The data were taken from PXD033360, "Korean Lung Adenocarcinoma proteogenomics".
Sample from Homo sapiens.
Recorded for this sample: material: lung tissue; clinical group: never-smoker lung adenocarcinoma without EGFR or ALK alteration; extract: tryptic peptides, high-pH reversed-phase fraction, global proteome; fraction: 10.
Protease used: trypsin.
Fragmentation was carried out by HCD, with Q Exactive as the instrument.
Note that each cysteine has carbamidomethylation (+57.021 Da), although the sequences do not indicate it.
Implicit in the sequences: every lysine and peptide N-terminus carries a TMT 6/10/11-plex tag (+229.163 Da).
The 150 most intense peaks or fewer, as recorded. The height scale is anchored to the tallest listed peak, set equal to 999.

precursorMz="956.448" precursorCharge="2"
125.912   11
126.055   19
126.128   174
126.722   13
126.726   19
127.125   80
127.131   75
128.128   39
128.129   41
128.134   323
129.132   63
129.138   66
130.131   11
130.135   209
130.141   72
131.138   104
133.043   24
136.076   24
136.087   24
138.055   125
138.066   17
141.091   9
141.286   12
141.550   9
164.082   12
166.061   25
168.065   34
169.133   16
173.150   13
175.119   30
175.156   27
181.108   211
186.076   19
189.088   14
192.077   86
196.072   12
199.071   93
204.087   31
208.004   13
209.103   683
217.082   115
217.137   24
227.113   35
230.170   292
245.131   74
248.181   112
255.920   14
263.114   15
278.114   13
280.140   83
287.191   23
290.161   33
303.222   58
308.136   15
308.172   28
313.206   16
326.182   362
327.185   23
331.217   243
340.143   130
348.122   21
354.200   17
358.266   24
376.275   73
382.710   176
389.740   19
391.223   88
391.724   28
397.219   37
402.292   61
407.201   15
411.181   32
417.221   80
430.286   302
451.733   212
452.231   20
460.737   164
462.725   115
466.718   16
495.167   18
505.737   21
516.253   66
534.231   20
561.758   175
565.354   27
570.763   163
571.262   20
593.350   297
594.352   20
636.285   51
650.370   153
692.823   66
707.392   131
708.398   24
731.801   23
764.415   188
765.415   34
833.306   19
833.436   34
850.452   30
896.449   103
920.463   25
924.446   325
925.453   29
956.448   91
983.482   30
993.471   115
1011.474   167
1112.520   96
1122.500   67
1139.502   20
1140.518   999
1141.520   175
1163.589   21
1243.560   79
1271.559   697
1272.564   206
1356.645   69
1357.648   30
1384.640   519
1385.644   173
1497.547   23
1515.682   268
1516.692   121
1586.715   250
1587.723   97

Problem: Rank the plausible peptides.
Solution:
- TVYGGGCSEMLMAHAV (prob. 99%)

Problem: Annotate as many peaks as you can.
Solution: y3 = 326.182; y4 = 397.219; b1 = 331.217; b2 = 430.286; b3 = 593.350; b4 = 650.370; b5 = 707.392; b6 = 764.415; b7 = 924.446; b8 = 1011.474; b9 = 1140.518; b10 = 1271.559; b11 = 1384.640; b12 = 1515.682; b13 = 1586.715; y3-H2O = 308.172; b8-H2O = 993.471; b9-H2O = 1122.500; a1 = 303.222; a2 = 402.292; a3 = 565.354; a7 = 896.449; a8 = 983.482; a9 = 1112.520; a10 = 1243.560; a11 = 1356.645; precursor++ = 956.448; int. AH-CO = 181.108; int. SE-CO = 189.088; int. SE-H2O = 199.071; int. AH = 209.103; int. SE = 217.082; int. ML-CO = 217.137; int. ML = 245.131; int. YGG = 278.114; int. AHA = 280.140; int. MAH = 340.143; int. SEM = 348.122; int. MAHA = 411.181; immonium C(cam) = 133.043; immonium Y = 136.076; cleaved tag = 230.170; reporter = 126.128; reporter = 127.125; reporter = 127.131; reporter = 128.128; reporter = 128.129; reporter = 128.134; reporter = 129.132; reporter = 129.138; reporter = 130.131; reporter = 130.135; reporter = 130.141; reporter = 131.138; y3 13C = 327.185; b3 13C = 594.352; b5 13C = 708.398; b6 13C = 765.415; b7 13C = 925.453; b9 13C = 1141.520; b10 13C = 1272.564; a11 13C = 1357.648; b11 13C = 1385.644; b12 13C = 1516.692; b13 13C = 1587.723

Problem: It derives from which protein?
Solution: T-complex protein 1 subunit beta (CCT2, P78371), residues 406 to 421.

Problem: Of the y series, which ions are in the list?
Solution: y3 and y4.

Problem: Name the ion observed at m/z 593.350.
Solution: At m/z 593.350 the ion is b3, which denotes the first 3 residues (TVY), charge 1+.

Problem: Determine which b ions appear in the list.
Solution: b1, b2, b3, b4, b5, b6, b7, b8, b9, b10, b11, b12 and b13.